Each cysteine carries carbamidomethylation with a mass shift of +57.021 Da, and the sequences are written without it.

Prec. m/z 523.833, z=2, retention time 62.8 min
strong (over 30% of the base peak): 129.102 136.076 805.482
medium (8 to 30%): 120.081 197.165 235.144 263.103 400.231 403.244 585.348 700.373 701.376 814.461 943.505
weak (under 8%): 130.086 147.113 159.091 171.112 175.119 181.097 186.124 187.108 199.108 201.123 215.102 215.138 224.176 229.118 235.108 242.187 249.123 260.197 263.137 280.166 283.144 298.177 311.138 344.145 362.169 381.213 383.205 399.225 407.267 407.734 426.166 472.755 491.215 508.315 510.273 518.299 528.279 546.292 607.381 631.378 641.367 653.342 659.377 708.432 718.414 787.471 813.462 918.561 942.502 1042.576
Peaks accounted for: 147.11 [y1]; 260.20 [y2]; 407.27 [y3]; 508.32 [y4]; 607.38 [y5]; 708.43 [y6]; 805.48 [y7]; 403.24 [y7(2+)]; 918.56 [y8]; 242.19 [b2]; 787.47 [b7]; 129.10 [y1-H2O]; 130.09 [y1-NH3]; 224.18 [b2-H2O]; 280.17 [PTV-H2O internal]; 298.18 [PTV internal]; 399.23 [PTVT internal]; 546.29 [PTVTF internal]; 659.38 [PTVTFL internal]; 120.08 [Imm-F]
Matches:
1. KIPTVTFLK (confidence 99%)
PTMs: none | Theoretical neutral mass: 1045.6536 Da | Intensity explained: 46% | Backbone bonds with an ion: 8 of 8 | From protein: Thioredoxin (LOC101245904, A0A3Q7F755) | Protein's organism: Solanum lycopersicum | Precursor neutral mass: 1045.651 Da | Order not fixed by the main ion series: none
Likely interfering peptide: VYFDVEIDGKPAGR (3+, m/z 522.60): 175.12 [y1]; 263.14 [b2]; 400.23 [y4]; 585.35 [y6]; 700.37 [y7]; 813.46 [y8]; 942.50 [y9]

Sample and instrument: This one is from Solanum lycopersicum. Recorded for this sample: strain: Micro-Tom; material: stamens from 10 mm floral buds. Enzyme used for proteolysis: trypsin. What were the spectra measured on? Q Exactive.